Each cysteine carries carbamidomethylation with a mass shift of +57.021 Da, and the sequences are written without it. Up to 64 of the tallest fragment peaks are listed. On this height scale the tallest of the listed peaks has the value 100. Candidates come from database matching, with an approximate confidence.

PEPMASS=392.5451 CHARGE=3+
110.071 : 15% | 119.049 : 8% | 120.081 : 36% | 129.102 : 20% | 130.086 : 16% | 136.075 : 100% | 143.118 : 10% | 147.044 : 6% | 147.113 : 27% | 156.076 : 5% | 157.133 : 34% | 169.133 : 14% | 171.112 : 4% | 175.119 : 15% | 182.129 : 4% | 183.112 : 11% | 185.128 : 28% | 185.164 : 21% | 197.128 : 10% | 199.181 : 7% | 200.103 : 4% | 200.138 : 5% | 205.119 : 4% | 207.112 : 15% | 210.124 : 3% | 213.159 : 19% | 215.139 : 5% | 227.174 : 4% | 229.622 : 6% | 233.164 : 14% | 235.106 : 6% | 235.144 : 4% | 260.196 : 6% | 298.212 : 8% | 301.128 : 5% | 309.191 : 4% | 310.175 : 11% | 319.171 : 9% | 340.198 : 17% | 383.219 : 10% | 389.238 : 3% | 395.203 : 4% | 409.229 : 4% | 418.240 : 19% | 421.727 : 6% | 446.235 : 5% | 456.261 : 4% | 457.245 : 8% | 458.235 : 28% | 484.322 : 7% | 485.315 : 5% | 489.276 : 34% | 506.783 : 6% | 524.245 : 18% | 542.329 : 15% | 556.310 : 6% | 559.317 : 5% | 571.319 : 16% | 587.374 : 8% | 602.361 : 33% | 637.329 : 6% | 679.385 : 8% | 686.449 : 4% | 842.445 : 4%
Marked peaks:
Imm-H	110.071
y_1-H2O	129.102
y_1-NH3	130.086
Imm-Y	136.075
y_1	147.113
a_2	207.112
b_2	235.106
y_2	260.196
y_7++	340.198
y_8++	421.727
y_10++	506.783
y_6	542.329
y_7	679.385
y_8	842.445
Candidate sequences:
  YAVYHGPAGLK 99%
Mods: none | Theoretical neutral mass: 1174.6135 Da | Error: -0.0 ppm | Matched intensity: 32% | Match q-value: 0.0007 | Cleavage: one end was not made by the enzyme | Residues the ladder does not order: G6-G9

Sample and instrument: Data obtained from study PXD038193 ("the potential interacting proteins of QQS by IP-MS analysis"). The analysed material came from Arabidopsis thaliana. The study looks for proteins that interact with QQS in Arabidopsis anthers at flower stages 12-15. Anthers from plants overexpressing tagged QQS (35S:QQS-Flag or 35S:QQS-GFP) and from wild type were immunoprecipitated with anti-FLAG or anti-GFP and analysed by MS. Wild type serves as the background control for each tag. Sample details: material: anthers; time: flower stage 12-15; genotype: QQS overexpression (35S:QQS-Flag); extract: anti-FLAG immunoprecipitation. Protease used: trypsin. Run on LTQ, fragmented with HCD.